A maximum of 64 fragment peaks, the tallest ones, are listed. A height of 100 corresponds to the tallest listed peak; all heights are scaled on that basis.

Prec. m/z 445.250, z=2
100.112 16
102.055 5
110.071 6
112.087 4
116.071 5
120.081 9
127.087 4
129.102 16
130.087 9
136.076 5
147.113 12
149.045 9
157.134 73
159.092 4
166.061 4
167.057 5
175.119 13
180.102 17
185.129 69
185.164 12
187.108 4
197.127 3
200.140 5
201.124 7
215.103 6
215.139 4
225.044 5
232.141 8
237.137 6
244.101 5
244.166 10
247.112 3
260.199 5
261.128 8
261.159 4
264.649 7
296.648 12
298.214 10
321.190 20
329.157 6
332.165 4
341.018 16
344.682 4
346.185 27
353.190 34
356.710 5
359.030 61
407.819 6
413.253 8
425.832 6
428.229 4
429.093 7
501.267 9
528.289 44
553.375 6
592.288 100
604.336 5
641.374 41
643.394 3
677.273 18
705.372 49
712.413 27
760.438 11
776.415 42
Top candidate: LAIM(ox)VNGR [99%]
Matched intensity: 63%
Bonds covered: 6 of 7
Residues whose order the peaks leave open: M4-V5
Peak annotations: Imm-R-NH3 at 112.087, a2 at 157.134, y1 at 175.119, b2 at 185.129, y2 at 232.141, M(ox)V internal at 247.112, IM(ox) internal at 261.128, y5-CH4SO++ at 264.649, y5++ at 296.648, b3 at 298.214, y6-CH4SO++ at 321.190, y3-NH3 at 329.157, AIM(ox) internal at 332.165, y3 at 346.185, y6++ at 353.190, prec-CH4SO++ at 413.253, y4-NH3 at 428.229, y5-CH4SO at 528.289, y5 at 592.288, y6-CH4SO at 641.374, y6 at 705.372, y7-CH4SO at 712.413, y7 at 776.415

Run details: The material is from Homo sapiens. Peptides were produced with trypsin as the protease. These are HCD spectra.